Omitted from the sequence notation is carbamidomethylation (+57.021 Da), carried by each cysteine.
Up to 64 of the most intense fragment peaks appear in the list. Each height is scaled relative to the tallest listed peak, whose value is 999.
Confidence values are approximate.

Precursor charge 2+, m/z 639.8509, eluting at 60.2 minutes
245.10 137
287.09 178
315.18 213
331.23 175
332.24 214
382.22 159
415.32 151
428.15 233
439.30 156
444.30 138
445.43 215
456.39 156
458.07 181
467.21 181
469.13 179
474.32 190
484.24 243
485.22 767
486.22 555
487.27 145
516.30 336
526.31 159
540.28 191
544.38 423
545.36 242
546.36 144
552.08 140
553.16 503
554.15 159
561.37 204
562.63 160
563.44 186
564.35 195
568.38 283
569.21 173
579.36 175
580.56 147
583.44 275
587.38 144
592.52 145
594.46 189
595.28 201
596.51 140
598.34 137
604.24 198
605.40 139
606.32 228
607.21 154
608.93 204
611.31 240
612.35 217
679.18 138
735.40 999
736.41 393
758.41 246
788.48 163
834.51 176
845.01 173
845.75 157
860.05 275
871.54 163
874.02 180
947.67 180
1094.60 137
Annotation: y6 at 735.40, y7 at 834.51, y8 at 947.67, y9 at 1094.60, b2 at 332.24, b3 at 445.43, b4 at 544.38, b6 at 788.48, b9(2+) at 553.16, b2-NH3 at 315.18, b3-NH3 at 428.15, b4-H2O at 526.31, b7-H2O at 871.54, a4 at 516.30, y4-NH3 or y8(2+) at 474.32, y6 M+1 at 736.41
Proposed peptide: [Formyl]-RFIVPFTQSR
ID confidence: 0.85
Modified residues: formylation on the N-terminus | Theoretical neutral mass: 1277.6881 Da | Precursor error: -0.6 ppm | Matched intensity: 33% | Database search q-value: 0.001 | Protein match: Probable eukaryotic initiation factor 4A (TCDM_08391, V5ASE8) | Protein positions: 52-61

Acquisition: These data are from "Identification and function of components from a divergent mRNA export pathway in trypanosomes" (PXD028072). Organism: Trypanosoma cruzi Dm28c. Conditions of this sample: strain: Dm28c; treatment: pull-down bait TceIF4AIII. Proteins were cut into peptides with trypsin. Measured on LTQ Orbitrap XL ETD. Fragments were measured at unit resolution, so match them within 0.5 m/z.